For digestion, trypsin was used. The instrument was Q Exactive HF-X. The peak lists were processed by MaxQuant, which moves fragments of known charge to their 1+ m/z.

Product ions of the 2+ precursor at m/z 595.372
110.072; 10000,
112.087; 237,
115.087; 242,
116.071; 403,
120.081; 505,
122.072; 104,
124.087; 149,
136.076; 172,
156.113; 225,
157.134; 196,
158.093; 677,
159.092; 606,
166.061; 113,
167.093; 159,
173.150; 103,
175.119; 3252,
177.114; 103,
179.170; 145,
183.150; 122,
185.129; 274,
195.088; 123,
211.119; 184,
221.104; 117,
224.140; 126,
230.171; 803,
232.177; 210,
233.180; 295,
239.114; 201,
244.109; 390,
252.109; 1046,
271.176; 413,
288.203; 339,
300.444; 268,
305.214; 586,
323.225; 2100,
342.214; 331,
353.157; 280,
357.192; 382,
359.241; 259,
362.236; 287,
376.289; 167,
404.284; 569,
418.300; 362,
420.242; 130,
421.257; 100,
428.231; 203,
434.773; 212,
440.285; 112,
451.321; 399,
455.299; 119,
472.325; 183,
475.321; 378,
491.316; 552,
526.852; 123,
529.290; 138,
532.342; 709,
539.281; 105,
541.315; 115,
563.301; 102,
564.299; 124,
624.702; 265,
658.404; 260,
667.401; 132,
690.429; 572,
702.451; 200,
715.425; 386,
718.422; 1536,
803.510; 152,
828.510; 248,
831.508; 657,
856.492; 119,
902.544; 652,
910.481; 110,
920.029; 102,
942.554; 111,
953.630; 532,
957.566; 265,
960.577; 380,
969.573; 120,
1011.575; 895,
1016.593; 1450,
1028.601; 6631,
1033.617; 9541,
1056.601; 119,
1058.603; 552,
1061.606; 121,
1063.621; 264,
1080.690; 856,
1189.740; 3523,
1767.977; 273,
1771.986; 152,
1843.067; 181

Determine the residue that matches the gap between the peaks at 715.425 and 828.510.
Taking the difference yields 113.085, in agreement with leucine or isoleucine (L/I), residue mass 113.084.

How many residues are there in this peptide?
The peptide has 8 residues.

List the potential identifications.
(+304.21)-GIGWLALR, probability 0.99

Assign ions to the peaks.
imm R-NH3: 112.087
y1-NH3: 158.093
imm W: 159.092
y1: 175.119
y2-NH3: 271.176
y2: 288.203
intact tag: 305.214
y3-NH3: 342.214
y3: 359.241
b1: 362.236
y4-NH3: 455.299
y4: 472.325
b2: 475.321
b3: 532.342
y5: 658.404
a4: 690.429
y6: 715.425
b4: 718.422
a5: 803.510
y7: 828.510
b5: 831.508
b6: 902.544
precursor: 1189.740

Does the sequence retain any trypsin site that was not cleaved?
No site was missed.

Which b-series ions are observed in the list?
b1, b2, b3, b4, b5 and b6.